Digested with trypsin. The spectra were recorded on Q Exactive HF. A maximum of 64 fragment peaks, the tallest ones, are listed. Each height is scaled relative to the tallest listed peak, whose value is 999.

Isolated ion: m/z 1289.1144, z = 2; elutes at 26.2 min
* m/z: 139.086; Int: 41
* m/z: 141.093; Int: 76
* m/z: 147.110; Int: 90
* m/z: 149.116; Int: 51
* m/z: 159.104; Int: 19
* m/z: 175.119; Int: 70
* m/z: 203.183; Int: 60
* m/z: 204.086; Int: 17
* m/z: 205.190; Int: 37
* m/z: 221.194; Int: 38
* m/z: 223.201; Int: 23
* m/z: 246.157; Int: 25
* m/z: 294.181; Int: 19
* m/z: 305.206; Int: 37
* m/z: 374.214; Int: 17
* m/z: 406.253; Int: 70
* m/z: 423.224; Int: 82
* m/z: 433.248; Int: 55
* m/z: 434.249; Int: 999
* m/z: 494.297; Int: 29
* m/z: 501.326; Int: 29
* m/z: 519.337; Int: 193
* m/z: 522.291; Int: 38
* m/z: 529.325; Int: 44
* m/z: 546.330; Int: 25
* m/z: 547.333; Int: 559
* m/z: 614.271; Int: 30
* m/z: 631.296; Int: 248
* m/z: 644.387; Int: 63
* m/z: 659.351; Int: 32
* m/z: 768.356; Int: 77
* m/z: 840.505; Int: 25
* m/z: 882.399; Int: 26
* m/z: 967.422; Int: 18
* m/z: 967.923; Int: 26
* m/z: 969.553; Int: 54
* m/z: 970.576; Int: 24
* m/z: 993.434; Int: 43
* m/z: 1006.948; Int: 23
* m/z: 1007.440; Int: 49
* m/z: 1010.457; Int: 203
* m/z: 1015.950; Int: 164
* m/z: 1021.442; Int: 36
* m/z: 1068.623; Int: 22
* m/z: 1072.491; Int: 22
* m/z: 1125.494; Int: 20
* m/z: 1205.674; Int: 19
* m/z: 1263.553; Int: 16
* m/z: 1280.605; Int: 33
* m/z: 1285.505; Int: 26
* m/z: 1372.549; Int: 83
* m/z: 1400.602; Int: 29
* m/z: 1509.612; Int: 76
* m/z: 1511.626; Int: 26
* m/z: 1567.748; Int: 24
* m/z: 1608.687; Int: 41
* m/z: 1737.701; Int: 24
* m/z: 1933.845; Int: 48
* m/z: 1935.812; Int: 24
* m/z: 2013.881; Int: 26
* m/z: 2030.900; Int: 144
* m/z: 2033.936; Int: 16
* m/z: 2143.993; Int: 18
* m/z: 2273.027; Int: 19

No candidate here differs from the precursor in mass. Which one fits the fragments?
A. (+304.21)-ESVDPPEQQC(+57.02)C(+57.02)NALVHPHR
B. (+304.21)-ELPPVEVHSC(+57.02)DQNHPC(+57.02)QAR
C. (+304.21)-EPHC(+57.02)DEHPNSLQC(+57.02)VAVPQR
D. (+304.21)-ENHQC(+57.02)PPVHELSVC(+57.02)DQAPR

B; (+304.21)-ELPPVEVHSC(+57.02)DQNHPC(+57.02)QAR. Matched b and y ions per candidate: 4 for A, 27 for B, 4 for C and 4 for D.

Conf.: 0.99
Fragment annotation: 434.249 is b1, 547.333 is b2, 631.296 is y5, 1010.457 is y8, 519.337 is a2, 1015.950 is y17^2+, 2030.900 is y17, 1372.549 is y11, 423.224 is PPVE internal, 768.356 is y6, 1509.612 is y12, 175.119 is y1, 406.253 is a1, 644.387 is b3, 969.553 is b6, 1007.440 is y17-NH3^2+, 1933.845 is y16, 529.325 is b2-H2O, 993.434 is y8-NH3, 1608.687 is y13, 522.291 is PPVEV internal, 1280.605 is p-NH3^2+, 659.351 is PPVEVH internal, 614.271 is y5-NH3, 2013.881 is y17-NH3, 967.923 is y16^2+ iso1, 882.399 is y7, 1285.505 is y10, 840.505 is b5, 246.157 is y2, 1567.748 is b11, 1737.701 is y14, 1006.948 is y17-H2O^2+, 1072.491 is y18^2+, 1068.623 is b7, 1125.494 is y9, 294.181 is PPV internal, 1205.674 is b8, 967.422 is y16^2+, 2143.993 is y18, 374.214 is y3